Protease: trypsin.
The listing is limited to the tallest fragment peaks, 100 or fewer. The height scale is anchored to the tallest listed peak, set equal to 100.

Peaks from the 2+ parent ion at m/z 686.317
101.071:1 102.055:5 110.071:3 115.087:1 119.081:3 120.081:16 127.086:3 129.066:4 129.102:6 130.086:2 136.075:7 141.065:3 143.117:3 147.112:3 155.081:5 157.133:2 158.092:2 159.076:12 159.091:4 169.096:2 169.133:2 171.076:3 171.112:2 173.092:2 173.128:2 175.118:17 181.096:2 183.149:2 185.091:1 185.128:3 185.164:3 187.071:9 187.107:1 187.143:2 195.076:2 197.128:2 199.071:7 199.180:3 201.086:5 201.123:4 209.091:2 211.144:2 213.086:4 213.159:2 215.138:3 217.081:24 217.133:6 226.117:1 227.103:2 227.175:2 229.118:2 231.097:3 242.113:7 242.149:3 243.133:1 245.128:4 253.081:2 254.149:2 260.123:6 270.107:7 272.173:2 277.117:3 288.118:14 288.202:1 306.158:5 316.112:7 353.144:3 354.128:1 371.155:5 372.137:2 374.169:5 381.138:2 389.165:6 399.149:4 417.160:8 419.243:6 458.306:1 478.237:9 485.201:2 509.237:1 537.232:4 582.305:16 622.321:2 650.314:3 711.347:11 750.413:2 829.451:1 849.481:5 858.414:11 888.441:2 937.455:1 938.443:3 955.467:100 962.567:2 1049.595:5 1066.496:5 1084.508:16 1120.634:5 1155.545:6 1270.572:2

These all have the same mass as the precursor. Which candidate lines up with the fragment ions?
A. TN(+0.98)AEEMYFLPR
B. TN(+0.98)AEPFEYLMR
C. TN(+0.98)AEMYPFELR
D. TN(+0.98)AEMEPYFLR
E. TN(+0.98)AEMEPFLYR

It's B: TN(+0.98)AEPFEYLMR. Matched b and y ions by option: 10 for A, 14 for B, 10 for C, 10 for D and 9 for E.

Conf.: 0.99
Ions assigned: 102.055 imm. E, 120.081 imm. F, 136.075 imm. Y, 158.092 y1-NH3, 159.076 internal N(+0.98)A-CO, 173.092 internal AE-CO, 175.118 y1, 187.071 internal N(+0.98)A, 199.071 b2-H2O, 201.086 internal AE, 209.091 internal EP-H2O, 217.081 b2, 217.133 internal PF-CO, 227.103 internal EP, 245.128 internal PF, 260.123 a3, 270.107 b3-H2O, 277.117 internal FE, 288.118 b3, 306.158 y2, 316.112 internal N(+0.98)AE, 374.169 internal EPF, 389.165 a4, 399.149 b4-H2O, 417.160 b4, 419.243 y3, 478.237 y7^2, 537.232 internal PFEY, 582.305 y4, 650.314 internal PFEYL, 711.347 y5, 858.414 y6, 937.455 y7-H2O, 938.443 y7-NH3, 955.467 y7, 1066.496 y8-H2O, 1084.508 y8, 1155.545 y9, 1270.572 y10